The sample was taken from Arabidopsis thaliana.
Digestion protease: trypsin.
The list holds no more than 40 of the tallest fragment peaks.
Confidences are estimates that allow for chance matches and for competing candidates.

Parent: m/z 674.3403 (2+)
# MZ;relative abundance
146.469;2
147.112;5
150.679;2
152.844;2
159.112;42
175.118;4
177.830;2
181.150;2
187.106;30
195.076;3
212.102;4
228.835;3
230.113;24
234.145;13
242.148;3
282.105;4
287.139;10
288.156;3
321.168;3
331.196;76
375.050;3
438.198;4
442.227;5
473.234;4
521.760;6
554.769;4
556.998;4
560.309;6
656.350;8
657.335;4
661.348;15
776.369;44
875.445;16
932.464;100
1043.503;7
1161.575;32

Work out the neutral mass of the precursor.
1346.666 Da, the result of (m/z minus 1.00728) times 2.

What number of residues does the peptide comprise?
It has 13 residues.

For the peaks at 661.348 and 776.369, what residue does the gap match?
The spacing comes out at 115.021. That corresponds to aspartate (D), residue mass 115.027.

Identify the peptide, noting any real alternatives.
SVTQGVDTTQPSK
Chance of being right: 0.99
Competing matches: none in contention

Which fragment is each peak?
147.112,y(1)
159.112,a(2)
187.106,b(2)
212.102,int. TQ-H2O
230.113,int. TQ
234.145,y(2)
288.156,b(3)
331.196,y(3)
442.227,y(4)-NH3
473.234,b(5)
521.760,y(10)-H2O 2+
560.309,y(5)
661.348,y(6)
776.369,y(7)
875.445,y(8)
932.464,y(9)
1043.503,y(10)-NH3
1161.575,y(11)

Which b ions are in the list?
b2, b3 and b5.

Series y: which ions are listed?
y1, y2, y3, y5, y6, y7, y8, y9 and y11.

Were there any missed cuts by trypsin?
None were missed.